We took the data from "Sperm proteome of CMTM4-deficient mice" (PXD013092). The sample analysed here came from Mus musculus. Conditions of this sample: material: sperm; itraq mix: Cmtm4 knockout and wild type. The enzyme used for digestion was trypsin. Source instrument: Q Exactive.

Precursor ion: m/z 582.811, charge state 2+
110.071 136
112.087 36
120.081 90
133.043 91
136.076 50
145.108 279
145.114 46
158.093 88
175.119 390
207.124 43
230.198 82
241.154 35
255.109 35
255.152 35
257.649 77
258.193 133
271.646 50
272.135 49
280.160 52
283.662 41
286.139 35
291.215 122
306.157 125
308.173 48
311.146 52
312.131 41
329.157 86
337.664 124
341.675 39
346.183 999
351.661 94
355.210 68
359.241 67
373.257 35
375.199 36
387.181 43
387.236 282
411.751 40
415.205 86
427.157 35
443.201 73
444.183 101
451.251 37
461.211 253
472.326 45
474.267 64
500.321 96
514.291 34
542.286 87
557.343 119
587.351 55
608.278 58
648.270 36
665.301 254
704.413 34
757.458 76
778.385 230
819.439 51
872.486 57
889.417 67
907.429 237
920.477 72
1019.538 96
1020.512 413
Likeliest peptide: [iTRAQ4plex]-LEIGFN[Deamidated]GNR 99%
Modified residues: an iTRAQ 4-plex tag on the N-terminus and deamidation on N6 | Chemical formula: C48[13C]3H81N14[15N]O16 | Theoretical neutral mass: 1163.6057 Da | Share of listed intensity explained: 61% | Cleavages seen: 7 of 8 | Protein match: Transmembrane 9 superfamily member 3 (Tm9sf3, Q9ET30) | Protein positions: 159-167 | Organism: Mus musculus
Marked peaks:
110.071 136 ?
112.087 36 imm(R-NH3)
120.081 90 imm(F)
133.043 91 ?
136.076 50 ?
145.108 279 intact tag
145.114 46 ?
158.093 88 y1-NH3
175.119 390 y1
207.124 43 ?
230.198 82 a1
241.154 35 ?
255.109 35 ?
255.152 35 ?
257.649 77 ?
258.193 133 b1
271.646 50 ?
272.135 49 y2-NH3
280.160 52 ?
283.662 41 ?
286.139 35 ?
291.215 122 ?
306.157 125 ?
308.173 48 ?
311.146 52 ?
312.131 41 ?
329.157 86 y3-NH3
337.664 124 ?
341.675 39 ?
346.183 999 y3
351.661 94 ?
355.210 68 ?
359.241 67 a2
373.257 35 ?
375.199 36 ?
387.181 43 ?
387.236 282 b2
411.751 40 ?
415.205 86 ?
427.157 35 ?
443.201 73 y4-H2O
444.183 101 y4-NH3
451.251 37 ?
461.211 253 y4
472.326 45 a3
474.267 64 ?
500.321 96 b3
514.291 34 ?
542.286 87 ?
557.343 119 b4
587.351 55 ?
608.278 58 y5
648.270 36 y6-NH3
665.301 254 y6
704.413 34 b5
757.458 76 ?
778.385 230 y7
819.439 51 b6
872.486 57 ?
889.417 67 y8-H2O
907.429 237 y8
920.477 72 ?
1019.538 96 ?
1020.512 413 ?